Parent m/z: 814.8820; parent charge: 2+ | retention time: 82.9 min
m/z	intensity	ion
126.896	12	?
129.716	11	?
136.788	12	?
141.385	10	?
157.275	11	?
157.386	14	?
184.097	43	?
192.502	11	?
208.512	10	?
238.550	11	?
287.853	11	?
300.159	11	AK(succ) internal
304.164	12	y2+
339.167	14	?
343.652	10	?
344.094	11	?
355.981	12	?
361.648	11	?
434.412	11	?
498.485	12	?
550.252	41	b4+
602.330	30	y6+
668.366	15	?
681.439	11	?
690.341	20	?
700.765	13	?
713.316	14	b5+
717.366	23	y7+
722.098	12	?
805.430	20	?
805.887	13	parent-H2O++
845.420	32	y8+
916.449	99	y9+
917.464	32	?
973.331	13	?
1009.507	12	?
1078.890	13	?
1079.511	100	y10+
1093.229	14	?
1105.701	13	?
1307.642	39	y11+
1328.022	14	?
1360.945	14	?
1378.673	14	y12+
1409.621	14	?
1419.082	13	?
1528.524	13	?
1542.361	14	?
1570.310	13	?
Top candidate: YSAK(succ)YAQDGAGIER (confident, 99%)
PTMs: succinylation on K4 | Elemental formula: C70H105N19O26 | Precursor error: +1.0 ppm | Matched intensity: 45% | Bond coverage: 8 of 13 | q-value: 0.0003 | Protein match: Large ribosomal subunit protein uL3 (RPL3, P14126) | Position in protein: 133-146 | Taxon: Saccharomyces cerevisiae | Neutral mass: 1627.749 Da | Order not shown by the fragments: Y1-S2, G9-I12, E13-R14

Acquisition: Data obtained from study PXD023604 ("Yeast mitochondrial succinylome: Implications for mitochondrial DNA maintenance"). The analysed material came from Saccharomyces cerevisiae. Sample conditions: material: mitochondria (mitoplasts); genotype: wild type; extract: anti-succinyllysine enrichment. The enzyme used for digestion was trypsin. The peptide ions were fragmented by HCD; the mass spectrometer was LTQ Orbitrap Elite.